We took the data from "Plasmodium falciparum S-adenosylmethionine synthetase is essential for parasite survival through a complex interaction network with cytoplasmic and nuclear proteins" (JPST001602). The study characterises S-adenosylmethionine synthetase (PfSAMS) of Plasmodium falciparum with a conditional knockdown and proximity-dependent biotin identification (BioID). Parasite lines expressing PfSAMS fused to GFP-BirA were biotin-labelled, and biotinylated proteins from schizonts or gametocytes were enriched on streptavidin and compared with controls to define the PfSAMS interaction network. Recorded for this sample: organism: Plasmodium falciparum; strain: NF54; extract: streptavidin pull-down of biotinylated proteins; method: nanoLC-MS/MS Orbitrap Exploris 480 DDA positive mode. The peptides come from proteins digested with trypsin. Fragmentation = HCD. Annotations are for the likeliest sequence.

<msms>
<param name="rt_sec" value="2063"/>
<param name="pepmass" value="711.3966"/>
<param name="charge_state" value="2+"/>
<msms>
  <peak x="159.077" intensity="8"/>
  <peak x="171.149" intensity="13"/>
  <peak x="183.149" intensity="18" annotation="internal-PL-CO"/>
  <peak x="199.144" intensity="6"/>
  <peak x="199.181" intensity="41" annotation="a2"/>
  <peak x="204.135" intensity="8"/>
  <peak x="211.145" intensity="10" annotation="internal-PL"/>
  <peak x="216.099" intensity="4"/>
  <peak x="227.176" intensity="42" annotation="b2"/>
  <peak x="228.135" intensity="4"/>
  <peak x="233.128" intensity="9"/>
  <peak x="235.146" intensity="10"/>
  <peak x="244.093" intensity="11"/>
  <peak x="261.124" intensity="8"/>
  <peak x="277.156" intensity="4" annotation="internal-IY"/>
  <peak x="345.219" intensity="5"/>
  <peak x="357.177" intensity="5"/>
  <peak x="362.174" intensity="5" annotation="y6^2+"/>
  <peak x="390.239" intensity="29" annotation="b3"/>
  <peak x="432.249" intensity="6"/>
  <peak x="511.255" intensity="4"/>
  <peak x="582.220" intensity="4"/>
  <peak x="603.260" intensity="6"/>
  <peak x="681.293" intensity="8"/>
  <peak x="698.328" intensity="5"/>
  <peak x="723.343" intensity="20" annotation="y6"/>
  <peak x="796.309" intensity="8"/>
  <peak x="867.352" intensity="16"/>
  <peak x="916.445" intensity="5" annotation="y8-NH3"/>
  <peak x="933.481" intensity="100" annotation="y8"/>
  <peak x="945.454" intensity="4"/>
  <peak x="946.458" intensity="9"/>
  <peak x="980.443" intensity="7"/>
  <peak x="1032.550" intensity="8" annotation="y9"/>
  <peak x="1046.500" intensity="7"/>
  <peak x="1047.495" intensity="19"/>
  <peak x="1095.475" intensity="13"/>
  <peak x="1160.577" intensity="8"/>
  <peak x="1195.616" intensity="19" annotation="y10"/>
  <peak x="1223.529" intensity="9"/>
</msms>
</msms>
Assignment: IIYVPLPNYSSR - probable, 90%
Mods: none
Precursor mass error: +5.1 ppm
Precursor neutral mass: 1420.779 Da
Order not fixed by the main ion series: P5-L6, P7-R12